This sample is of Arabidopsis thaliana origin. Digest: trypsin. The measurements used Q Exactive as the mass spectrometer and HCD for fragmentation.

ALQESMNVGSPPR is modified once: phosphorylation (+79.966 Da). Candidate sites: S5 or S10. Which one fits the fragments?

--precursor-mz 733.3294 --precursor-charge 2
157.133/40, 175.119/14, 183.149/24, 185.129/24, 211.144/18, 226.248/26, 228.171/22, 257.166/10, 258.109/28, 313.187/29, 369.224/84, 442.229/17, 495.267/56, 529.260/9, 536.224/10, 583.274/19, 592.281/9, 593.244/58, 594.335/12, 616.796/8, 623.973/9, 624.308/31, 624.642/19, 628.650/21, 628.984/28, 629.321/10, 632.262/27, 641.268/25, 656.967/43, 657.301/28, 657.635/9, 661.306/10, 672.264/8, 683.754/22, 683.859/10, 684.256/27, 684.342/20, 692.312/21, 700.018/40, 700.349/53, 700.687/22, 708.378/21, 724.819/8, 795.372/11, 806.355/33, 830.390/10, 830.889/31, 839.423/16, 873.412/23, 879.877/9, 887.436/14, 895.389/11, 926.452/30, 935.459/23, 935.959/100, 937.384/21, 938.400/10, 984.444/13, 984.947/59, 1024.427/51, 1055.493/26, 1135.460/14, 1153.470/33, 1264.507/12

ALQESMNVGS[Phospho]PPR, modified at S10. Compatible with y5 at 593.244, y7 at 806.355 and b8 at 873.412: S10. Not compatible: S5.

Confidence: confident, 99%
Peak annotations: 369.224 -> y3 | 593.244 -> y5 | 495.267 -> y5-H3PO4 | 1024.427 -> y9 | 157.133 -> a2 | 806.355 -> y7 | 1153.470 -> y10 | 926.452 -> y9-H3PO4 | 313.187 -> b3 | 258.109 -> int. QE | 632.262 -> y11-H2O(2+) | 1055.493 -> y10-H3PO4 | 641.268 -> y11(2+) | 185.129 -> b2 | 873.412 -> b8 | 708.378 -> y7-H3PO4 | 692.312 -> y6 | 684.342 -> prec-H3PO4(2+) | 442.229 -> b4 | 839.423 -> y8-H3PO4 | 175.119 -> y1 | 1135.460 -> y10-H2O | 1264.507 -> y11-NH3 | 594.335 -> y6-H3PO4 | 536.224 -> y4 | 592.281 -> y11-H3PO4(2+) | 529.260 -> b5 | 724.819 -> prec-NH3(2+)